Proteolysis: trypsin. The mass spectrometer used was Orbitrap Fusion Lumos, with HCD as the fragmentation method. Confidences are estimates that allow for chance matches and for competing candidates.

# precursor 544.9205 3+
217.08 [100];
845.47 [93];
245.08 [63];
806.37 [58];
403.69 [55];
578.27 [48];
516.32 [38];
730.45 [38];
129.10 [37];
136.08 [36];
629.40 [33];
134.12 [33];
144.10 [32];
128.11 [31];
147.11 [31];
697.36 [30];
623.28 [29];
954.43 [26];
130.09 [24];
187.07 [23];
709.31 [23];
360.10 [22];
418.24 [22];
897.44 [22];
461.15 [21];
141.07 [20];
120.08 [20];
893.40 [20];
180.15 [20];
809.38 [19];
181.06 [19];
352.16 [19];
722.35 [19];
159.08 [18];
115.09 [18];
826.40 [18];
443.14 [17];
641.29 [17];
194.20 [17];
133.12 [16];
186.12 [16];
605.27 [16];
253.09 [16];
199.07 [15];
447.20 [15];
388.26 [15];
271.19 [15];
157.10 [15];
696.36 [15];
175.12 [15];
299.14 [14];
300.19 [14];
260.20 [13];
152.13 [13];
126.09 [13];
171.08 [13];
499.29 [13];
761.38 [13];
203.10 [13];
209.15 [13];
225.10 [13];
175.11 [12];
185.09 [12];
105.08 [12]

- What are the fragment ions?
  175.12 -> y1 | 418.24 -> y4 | 578.27 -> y5 | 709.31 -> y6 | 806.37 -> y7 | 403.69 -> y7^2 | 893.40 -> y8 | 447.20 -> y8^2 | 253.09 -> b2 | 352.16 -> b3 | 641.29 -> b6 | 623.28 -> b6-H2O | 722.35 -> b7-H2O | 809.38 -> b8-H2O | 225.10 -> a2

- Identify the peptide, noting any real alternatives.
  DHVSTTVSPMC[+57.0215]GVSR, probability 99%

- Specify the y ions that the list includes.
  y1, y4, y5, y6, y7 and y8.

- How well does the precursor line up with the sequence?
  Theoretical m/z 544.9205; mass error +0.1 ppm.

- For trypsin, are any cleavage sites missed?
  No, none.